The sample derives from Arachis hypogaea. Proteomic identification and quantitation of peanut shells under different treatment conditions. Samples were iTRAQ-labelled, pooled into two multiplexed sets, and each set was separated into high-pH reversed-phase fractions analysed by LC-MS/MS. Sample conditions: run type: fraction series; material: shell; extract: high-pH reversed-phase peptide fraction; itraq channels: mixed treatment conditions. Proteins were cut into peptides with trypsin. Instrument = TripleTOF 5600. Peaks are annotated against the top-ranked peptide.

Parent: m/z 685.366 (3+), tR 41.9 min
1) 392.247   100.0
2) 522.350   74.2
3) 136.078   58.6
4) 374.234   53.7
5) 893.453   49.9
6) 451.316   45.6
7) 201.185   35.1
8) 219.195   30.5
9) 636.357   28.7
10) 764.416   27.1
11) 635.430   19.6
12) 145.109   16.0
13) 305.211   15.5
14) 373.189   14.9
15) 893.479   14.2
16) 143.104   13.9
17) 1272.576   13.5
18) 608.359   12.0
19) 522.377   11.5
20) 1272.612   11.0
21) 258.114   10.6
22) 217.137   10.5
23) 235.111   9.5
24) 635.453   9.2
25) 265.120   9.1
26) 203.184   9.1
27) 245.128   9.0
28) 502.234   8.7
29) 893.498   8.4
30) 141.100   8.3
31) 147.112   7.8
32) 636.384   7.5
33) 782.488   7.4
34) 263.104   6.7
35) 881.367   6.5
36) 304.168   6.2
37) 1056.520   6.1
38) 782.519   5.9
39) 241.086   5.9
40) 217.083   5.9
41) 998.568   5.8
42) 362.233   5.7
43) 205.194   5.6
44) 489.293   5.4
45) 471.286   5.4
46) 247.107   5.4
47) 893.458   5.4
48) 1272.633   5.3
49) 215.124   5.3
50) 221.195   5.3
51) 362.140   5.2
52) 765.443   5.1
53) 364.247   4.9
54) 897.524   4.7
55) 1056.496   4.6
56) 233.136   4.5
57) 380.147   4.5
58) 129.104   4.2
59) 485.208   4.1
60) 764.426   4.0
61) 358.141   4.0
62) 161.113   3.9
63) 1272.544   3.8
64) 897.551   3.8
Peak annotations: 136.078 immonium Y, 245.128 int PF, 305.211 whole tag, 364.247 a1, 392.247 b1, 451.316 y1, 471.286 b2-H2O, 489.293 b2, 522.350 y2, 608.359 a3, 635.430 y3, 636.357 b3, 764.426 b4, 782.519 y4, 893.458 b5, 897.524 y5, 998.568 y6, 1056.520 b6, 1272.612 b8
Likeliest peptide: [+304.2054]-SPFQEYTDFLAK[+304.2054] (prob. 99%)
Intensity explained: 46%
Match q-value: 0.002
Residues the ladder does not order: none